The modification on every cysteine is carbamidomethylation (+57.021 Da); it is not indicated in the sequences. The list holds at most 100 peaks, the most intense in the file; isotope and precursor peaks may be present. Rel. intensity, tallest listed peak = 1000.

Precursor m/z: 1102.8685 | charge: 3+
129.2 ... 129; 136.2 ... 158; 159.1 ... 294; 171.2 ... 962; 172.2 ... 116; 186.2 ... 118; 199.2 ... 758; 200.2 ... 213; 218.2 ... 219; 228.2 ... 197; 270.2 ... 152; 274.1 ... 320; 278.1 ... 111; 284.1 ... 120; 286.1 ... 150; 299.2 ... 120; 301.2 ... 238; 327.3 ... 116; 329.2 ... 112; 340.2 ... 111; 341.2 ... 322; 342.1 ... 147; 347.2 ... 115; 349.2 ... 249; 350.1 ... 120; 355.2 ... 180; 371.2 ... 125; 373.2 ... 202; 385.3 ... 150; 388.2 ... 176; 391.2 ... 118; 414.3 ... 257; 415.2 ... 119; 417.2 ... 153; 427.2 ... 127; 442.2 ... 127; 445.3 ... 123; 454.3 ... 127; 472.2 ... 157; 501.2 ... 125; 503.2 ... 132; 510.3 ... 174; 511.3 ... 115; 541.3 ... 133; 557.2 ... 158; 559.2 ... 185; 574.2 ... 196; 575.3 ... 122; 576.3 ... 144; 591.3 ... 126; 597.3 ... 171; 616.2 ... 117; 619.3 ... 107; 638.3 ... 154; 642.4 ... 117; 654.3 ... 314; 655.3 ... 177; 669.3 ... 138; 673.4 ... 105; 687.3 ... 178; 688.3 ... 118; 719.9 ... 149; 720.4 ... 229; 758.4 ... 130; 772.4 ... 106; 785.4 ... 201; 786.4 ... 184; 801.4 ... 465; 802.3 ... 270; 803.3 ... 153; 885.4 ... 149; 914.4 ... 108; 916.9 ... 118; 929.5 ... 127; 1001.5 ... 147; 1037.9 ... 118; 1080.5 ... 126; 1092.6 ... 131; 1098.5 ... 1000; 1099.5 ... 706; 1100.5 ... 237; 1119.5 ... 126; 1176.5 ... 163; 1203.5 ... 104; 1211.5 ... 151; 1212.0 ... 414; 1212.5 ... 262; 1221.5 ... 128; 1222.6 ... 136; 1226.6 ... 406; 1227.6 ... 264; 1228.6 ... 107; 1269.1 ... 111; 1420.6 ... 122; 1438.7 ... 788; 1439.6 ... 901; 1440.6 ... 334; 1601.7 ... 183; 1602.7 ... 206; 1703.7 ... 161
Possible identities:
* VVADSWNIANYLEETYPDKPSLFGSYEAK (very high, 99%)
Mass error: +2.1 ppm
Explained intensity: 48%
Bond coverage: 22 of 28
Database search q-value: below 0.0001
From protein: Glutathione S-transferase-like (Tery_4017, Q10XI9)
Species: Trichodesmium erythraeum
Annotated peaks: y10 1098.5, a2 171.2, y13 1438.7, b2 199.2, y10 M+1 1099.5, y7 801.4, y21++ 1212.0, y11 1226.6, y6 654.3, immonium W 159.1, y7 M+1 802.3, y11 M+1 1227.6, y2 218.2, y14 M+1 1602.7, y14 1601.7, y6 M+1 655.3, y4 510.3, y5 597.3, y20++ 1176.5, immonium Y 136.2, b5 472.2, b3 270.2, b4 385.3, b8 885.4, y13++ 719.9, y9 1001.5, y19++ 1119.5, y9++ 501.2, y5++ 299.2, y18++ 1037.9, y16++ 916.9, y3 347.2, y3-H2O 329.2, y8 914.4, b7 772.4

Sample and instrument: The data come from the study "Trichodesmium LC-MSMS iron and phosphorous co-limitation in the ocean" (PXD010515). Species: Trichodesmium erythraeum IMS101. Experimental condition: strain: IMS101. enzyme=trypsin. Instrument for these spectra: Orbitrap Fusion. Fragments were measured at unit resolution, so match them within 0.5 m/z.